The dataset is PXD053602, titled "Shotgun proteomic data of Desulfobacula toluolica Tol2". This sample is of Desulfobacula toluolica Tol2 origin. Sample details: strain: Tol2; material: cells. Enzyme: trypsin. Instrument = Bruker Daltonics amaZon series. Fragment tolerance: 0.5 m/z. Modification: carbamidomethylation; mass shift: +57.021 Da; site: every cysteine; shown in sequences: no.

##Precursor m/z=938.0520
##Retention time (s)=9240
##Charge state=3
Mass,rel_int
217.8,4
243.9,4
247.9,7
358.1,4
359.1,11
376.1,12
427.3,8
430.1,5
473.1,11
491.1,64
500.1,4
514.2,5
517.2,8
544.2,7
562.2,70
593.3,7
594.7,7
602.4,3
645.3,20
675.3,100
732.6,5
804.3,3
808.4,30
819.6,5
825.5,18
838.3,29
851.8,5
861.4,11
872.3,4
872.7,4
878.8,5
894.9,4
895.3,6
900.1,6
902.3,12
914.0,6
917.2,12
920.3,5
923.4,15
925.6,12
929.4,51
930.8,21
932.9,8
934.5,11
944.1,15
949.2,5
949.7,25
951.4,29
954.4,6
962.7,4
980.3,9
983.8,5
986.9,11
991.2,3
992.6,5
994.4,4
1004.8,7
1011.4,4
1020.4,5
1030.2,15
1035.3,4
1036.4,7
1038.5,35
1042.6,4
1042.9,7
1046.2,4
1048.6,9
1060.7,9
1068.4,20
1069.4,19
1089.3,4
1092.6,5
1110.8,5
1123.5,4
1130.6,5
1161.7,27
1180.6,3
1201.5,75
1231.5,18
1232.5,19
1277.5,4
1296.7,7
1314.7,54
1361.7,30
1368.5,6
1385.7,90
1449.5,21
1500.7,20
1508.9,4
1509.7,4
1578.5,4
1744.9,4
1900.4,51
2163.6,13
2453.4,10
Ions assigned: none
Candidates, best first: unidentified
Measured neutral mass: 2811.134 Da